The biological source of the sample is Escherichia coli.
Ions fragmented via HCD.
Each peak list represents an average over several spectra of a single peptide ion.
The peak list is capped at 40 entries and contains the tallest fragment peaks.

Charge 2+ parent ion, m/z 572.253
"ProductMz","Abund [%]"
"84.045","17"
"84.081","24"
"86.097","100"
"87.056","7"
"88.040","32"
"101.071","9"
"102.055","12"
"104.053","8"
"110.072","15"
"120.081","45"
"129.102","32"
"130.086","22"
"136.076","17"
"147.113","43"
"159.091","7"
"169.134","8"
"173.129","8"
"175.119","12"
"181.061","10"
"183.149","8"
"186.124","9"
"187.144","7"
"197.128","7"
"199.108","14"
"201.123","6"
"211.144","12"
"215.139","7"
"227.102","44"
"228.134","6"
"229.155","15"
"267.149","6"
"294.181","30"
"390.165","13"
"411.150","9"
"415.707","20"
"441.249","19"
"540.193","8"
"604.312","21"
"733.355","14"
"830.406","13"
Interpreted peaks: 84.045: a1, 84.081: immonium K-17, 88.040: immonium D, 102.055: immonium E, 120.081: immonium F, 129.102: y1-18, 130.086: y1-17, 136.076: immonium Y, 147.113: y1, 181.061: b2-18, 199.108: PE-28 internal, 227.102: PE internal, 294.181: y2, 390.165: PEY internal, 411.150: b4, 415.707: y6^2, 441.249: y3, 540.193: b5, 604.312: y4, 733.355: y5, 830.406: y6
Potential peptides:
* Q[-17.0265]SDPEYFFK (99%)
Chemical formula: C55H70N10O17 | Backbone bonds with an ion: 6 of 8 | From protein: Tyrosine--tRNA ligase (tyrS, P0AGJ9) | Taxon: Escherichia coli